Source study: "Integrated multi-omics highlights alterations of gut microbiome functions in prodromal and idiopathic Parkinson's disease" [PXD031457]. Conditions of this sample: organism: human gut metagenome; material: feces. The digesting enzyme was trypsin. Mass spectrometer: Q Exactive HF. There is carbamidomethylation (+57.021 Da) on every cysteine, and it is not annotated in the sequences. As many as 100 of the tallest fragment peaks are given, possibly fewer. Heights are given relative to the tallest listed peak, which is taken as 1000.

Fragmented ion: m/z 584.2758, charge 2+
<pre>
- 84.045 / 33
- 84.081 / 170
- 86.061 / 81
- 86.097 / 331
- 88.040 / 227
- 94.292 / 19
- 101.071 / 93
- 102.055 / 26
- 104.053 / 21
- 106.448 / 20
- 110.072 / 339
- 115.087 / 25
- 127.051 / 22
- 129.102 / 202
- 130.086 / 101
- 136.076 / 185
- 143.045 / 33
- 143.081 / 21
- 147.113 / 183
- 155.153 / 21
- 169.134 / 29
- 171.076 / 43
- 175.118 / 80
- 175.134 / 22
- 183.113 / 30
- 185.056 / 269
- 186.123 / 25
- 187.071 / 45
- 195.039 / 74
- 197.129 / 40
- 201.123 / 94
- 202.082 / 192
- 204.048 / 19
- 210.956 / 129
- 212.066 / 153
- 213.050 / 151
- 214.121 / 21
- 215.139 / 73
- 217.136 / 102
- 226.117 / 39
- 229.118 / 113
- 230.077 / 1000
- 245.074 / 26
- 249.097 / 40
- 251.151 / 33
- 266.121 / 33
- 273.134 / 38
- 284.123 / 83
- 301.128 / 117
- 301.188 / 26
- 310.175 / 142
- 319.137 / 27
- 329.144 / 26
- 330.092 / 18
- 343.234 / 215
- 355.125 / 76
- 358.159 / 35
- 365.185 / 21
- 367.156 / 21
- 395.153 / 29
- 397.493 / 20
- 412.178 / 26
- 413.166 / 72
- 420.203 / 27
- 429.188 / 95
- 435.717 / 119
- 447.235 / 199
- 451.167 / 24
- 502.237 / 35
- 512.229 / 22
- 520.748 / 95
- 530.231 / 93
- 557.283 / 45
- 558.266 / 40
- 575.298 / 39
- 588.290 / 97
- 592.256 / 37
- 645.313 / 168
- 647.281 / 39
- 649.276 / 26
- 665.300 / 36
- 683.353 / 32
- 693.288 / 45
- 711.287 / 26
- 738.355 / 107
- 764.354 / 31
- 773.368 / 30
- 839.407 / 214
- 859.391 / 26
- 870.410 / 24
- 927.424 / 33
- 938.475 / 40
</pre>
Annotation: 147.113 y(1), 310.175 y(2), 447.235 y(3), 575.298 y(4), 738.355 y(5), 839.407 y(6), 420.203 y(6) 2+, 938.475 y(7), 230.077 b(2), 329.144 b(3), 129.102 y(1)-H2O, 130.086 y(1)-NH3, 557.283 y(4)-H2O, 558.266 y(4)-NH3, 212.066 b(2)-H2O, 213.050 b(2)-NH3, 412.178 b(4)-H2O, 413.166 b(4)-NH3, 88.040 a(1), 202.082 a(2), 183.113 int(VT-H2O), 186.123 int(NV-CO), 201.123 int(VT), 214.121 int(NV), 273.134 int(HY-CO), 301.128 int(HY), 429.188 int(YQH), 592.256 int(YQHY), 84.045 imm Q-NH3, 84.081 imm K-NH3, 101.071 imm Q, 110.072 imm H, 136.076 imm Y
Top candidate: DNVTYQHYK (near certain)
PTMs: none
Monoisotopic mass: 1166.5356 Da
Intensity explained: 57%
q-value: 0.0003
Order not fixed by the main ion series: D1-N2